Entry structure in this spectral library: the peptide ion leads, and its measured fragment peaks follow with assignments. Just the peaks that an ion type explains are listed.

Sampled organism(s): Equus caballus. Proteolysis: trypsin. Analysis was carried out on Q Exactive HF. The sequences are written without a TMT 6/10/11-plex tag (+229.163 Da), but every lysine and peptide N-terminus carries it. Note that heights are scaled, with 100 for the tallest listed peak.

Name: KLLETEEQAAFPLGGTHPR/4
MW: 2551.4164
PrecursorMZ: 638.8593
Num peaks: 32
110.072 31 imm. H
120.081 93 imm. F
158.092 6 y1-NH3
175.119 13 y1
183.149 24 int(PL-CO)
211.144 7 int(PL)
230.170 100 cleaved tag
240.098 5 int(EQ-H2O)
255.145 4 y2-NH3
258.108 5 int(EQ)
272.171 14 y2
312.664 4 y6++
407.301 7 b3++
417.732 15 y8++
471.822 12 b4++
522.347 14 b5++
563.293 5 int(PLGGTH)
567.300 5 y5
586.868 46 b6++
607.294 5 y6-NH3
624.320 51 y6
634.601 5 precursor-NH3++++
634.848 4 precursor-NH3++++ M+1
651.389 83 b7++
715.418 91 b8++
737.402 26 y7
742.424 4 b9-NH3++
750.937 59 b9++
786.455 24 b10++
817.432 7 y8-NH3
981.526 10 y9
1301.773 8 b7
Estimated probability: 99%

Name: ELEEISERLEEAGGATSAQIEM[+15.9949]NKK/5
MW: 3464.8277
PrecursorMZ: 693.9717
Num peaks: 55
159.076 6 int(SA)
161.092 3 int(TS-CO)
171.076 12 int(TS-H2O)
186.087 3 int(AGG)
189.087 3 int(TS)
200.103 8 int(AQ)
230.170 20 cleaved tag
269.124 3 int(SAQ-H2O)
287.135 6 int(SAQ)
359.213 8 b1
367.270 6 y2++
376.276 18 y1
424.292 15 y3++
465.810 15 y4-CH4SO++
472.296 6 b2
497.810 20 y4++
530.332 50 y5-CH4SO++
553.325 5 y5-H2O++
562.331 59 y5++
586.874 44 y6-CH4SO++
601.339 8 b3
608.325 6 b8++
618.873 44 y6++
650.903 25 y7-CH4SO++
664.865 4 b9++
673.896 5 y7-H2O++
674.390 12 y7-NH3++
682.902 23 y7++
686.422 18 y8-CH4SO++
718.421 15 y8++
729.389 16 b10++
729.938 17 y9-CH4SO++
730.383 23 b4
753.425 4 y9-NH3++
761.937 16 y9++
780.462 7 y10-CH4SO++
793.909 38 b11++
812.461 6 y10++
820.421 3 b12-H2O++
829.428 18 b12++
843.467 6 b5
857.938 25 b13++
877.443 5 b14-H2O++
886.449 100 b14++
921.968 46 b15++
963.486 15 b16-H2O++
972.491 14 b16++
1007.002 16 b17-H2O++
1016.008 10 b17++
1042.521 6 b18-H2O++
1051.526 8 b18++
1059.541 2 b7
1059.658 3 y5-CH4SO
1107.051 3 b19-NH3++
1115.557 8 b19++
Estimated probability: 99%